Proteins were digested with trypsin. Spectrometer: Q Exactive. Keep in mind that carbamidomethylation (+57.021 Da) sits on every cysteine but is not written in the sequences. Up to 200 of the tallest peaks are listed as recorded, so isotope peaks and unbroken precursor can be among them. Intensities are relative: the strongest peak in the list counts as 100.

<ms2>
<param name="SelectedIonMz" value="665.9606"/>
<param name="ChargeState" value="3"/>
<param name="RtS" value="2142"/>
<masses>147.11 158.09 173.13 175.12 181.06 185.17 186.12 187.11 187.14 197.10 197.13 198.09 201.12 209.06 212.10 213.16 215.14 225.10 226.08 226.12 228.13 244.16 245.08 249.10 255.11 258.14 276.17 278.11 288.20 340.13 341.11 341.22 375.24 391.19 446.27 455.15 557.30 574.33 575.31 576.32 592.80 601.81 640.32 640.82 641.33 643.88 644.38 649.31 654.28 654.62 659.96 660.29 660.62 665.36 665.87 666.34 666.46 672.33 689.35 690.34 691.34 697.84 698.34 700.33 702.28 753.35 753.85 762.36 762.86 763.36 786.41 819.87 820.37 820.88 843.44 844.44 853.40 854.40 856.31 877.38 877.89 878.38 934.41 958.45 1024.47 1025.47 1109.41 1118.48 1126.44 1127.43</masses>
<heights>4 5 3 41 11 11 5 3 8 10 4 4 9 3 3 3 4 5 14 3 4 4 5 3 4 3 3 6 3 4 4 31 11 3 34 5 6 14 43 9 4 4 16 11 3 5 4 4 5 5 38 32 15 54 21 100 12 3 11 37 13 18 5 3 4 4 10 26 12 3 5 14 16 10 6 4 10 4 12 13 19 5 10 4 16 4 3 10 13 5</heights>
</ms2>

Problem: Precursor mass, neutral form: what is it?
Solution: Evaluating 3 × (m/z − 1.00728) gives 1994.860 Da.

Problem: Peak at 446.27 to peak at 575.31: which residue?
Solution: Delta = 129.04; match: glutamate (E) (residue mass 129.04).

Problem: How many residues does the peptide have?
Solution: Number of residues: 17.

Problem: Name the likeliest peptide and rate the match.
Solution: QNDDEDRVGNYDEASIR
Reliability: almost certain

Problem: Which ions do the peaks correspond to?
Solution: {"175.12": "y1", "288.20": "y2", "375.24": "y3", "446.27": "y4", "575.31": "y5", "690.34": "y6", "853.40": "y7", "1024.47": "y9", "640.32": "y11++", "697.84": "y12++", "762.36": "y13++", "819.87": "y14++", "877.38": "y15++", "934.41": "y16++", "158.09": "y1-NH3", "557.30": "y5-H2O", "672.33": "y6-H2O", "753.35": "y13-H2O++", "753.85": "y13-NH3++", "225.10": "b2-H2O", "226.08": "b2-NH3", "340.13": "b3-H2O", "341.11": "b3-NH3", "455.15": "b4-H2O", "856.31": "b7-NH3", "1126.44": "b10-NH3", "702.28": "b12-H2O++", "659.96": "p-H2O+++", "173.13": "internal-SI-CO", "201.12": "internal-SI", "245.08": "internal-DE", "278.11": "internal-NY", "576.32": "y5 13C", "640.82": "y11++ 13C", "641.33": "y11++ 13C2", "660.29": "p-H2O+++ 13C", "660.62": "p-H2O+++ 13C2", "691.34": "y6 13C", "698.34": "y12++ 13C", "762.86": "y13++ 13C", "763.36": "y13++ 13C2", "820.37": "y14++ 13C", "820.88": "y14++ 13C2", "854.40": "y7 13C", "877.89": "y15++ 13C", "878.38": "y15++ 13C2", "1025.47": "y9 13C"}

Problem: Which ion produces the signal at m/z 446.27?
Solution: The peak at m/z 446.27 comes from y4, that is, the last 4 residues (ASIR), charge 1+.

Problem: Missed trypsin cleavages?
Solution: Missed cleavage count: 1; located after R7.

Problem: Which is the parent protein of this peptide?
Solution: Zasp-like motif domain-containing protein (DPMN_024817, A0A9D4LQ89), residues 182 to 198.

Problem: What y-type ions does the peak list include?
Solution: y1, y2, y3, y4, y5, y6, y7, y9, y11, y12, y13, y14, y15 and y16.